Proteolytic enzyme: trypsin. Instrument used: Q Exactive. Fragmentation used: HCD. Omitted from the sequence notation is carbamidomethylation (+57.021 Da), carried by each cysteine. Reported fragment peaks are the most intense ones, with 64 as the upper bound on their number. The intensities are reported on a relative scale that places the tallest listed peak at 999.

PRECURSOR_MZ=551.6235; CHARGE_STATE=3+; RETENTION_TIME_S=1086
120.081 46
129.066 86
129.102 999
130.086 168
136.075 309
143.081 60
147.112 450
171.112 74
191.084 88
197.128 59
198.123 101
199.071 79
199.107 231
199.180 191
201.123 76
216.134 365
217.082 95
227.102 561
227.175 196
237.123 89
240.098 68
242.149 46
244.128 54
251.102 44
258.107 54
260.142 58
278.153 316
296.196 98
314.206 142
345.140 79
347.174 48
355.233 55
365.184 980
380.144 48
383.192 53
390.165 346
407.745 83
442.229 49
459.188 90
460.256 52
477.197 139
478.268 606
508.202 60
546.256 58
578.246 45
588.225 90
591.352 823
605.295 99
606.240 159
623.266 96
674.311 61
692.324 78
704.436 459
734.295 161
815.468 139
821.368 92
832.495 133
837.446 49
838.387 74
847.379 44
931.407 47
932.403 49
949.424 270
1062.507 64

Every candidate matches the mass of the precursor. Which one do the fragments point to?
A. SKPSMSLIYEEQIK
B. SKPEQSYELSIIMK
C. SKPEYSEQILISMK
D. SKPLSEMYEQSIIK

Option: C; peptide: SKPEYSEQILISMK.

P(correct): 0.99
Assigned peaks:
ion	m/z
y1-H2O	129.102
y1-NH3	130.086
imm(Y)	136.075
y1	147.112
b2-H2O	198.123
SE-H2O internal	199.071
b2-NH3	199.107
IL-CO internal	199.180
IS internal	201.123
b2	216.134
SE internal	217.082
PE internal	227.102
IL internal	227.175
EQ-H2O internal	240.098
QI internal	242.149
YS internal	251.102
EQ internal	258.107
y2-H2O	260.142
y2	278.153
LIS-H2O internal	296.196
LIS internal	314.206
SEQ internal	345.140
y3-H2O	347.174
QIL internal	355.233
y3	365.184
EYS internal	380.144
PEY internal	390.165
y7-H2O++	407.745
b4	442.229
y4-H2O	460.256
PEYS internal	477.197
y4	478.268
YSEQ internal	508.202
y5	591.352
b5	605.295
PEYSE internal	606.240
b6-H2O	674.311
b6	692.324
y6	704.436
PEYSEQ internal	734.295
y7-NH3	815.468
b7	821.368
y7	832.495
b8-H2O	931.407
b8-NH3	932.403
b8	949.424
b9	1062.507